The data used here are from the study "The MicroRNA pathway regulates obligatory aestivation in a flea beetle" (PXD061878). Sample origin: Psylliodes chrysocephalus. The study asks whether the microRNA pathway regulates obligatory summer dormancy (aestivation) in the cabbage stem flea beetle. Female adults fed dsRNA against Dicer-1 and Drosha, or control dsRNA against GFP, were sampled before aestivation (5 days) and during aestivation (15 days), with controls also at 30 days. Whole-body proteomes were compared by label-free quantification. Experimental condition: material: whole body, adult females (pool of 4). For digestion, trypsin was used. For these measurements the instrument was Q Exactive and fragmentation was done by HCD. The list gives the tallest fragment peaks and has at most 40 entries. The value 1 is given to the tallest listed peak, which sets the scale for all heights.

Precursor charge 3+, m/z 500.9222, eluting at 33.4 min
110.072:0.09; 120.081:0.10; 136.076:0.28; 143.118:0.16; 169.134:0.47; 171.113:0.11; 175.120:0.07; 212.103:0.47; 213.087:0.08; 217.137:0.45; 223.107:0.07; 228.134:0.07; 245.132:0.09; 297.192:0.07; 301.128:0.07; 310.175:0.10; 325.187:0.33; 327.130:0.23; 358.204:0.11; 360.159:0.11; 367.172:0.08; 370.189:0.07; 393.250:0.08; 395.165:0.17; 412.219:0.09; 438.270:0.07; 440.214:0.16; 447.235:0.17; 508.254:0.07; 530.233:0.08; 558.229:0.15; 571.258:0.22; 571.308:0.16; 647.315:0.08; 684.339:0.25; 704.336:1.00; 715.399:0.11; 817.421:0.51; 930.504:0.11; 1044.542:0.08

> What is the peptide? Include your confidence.
IMDPNIIGAEHYK
Confidence in the match: firm

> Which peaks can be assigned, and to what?
- y(6), 704.34
- y(7), 817.42
- internal PN, 212.10
- a(2), 217.14
- internal PNI, 325.19
- Imm-Y, 136.08
- b(6), 684.34
- internal DPN, 327.13
- b(5), 571.26
- y(3), 447.24
- internal GAEH, 395.17
- y(10)++, 571.31
- internal IG-CO, 143.12
- internal DPNI, 440.21
- internal IG, 171.11
- y(8), 930.50
- b(3), 360.16
- y(2), 310.18
- b(2), 245.13
- Imm-H, 110.07
- internal DP, 213.09
- y(5), 647.32
- y(9), 1044.54
- internal PNII, 438.27
- internal NI, 228.13
- internal HY, 301.13

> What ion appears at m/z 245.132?
The peak at m/z 245.132 is b(2): the first 2 residues (IM), charge 1+.

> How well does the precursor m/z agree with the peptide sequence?
Computed m/z 500.9220, giving +0.3 ppm error.